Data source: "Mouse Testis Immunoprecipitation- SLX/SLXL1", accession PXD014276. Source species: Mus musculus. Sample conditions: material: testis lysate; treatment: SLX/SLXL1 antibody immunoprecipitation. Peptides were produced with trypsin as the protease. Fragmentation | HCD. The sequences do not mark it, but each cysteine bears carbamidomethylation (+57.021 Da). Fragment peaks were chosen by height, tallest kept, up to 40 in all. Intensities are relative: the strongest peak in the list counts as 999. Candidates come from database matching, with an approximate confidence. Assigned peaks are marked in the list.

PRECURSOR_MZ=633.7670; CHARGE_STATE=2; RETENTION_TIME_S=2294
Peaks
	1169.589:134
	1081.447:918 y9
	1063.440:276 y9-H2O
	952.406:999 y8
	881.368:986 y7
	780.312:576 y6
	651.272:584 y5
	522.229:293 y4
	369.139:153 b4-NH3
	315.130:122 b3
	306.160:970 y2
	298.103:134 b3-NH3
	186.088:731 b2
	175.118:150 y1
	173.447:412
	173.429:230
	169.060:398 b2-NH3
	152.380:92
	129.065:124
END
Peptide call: GQEATEETDMR
Probability correct: 0.99
Monoisotopic mass: 1265.5194 Da
Error: +0.0 ppm
Matched intensity: 88%
Cleavages seen: 8 of 10
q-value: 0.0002
Protein's organism: Mus musculus
Precursor neutral mass: 1265.519 Da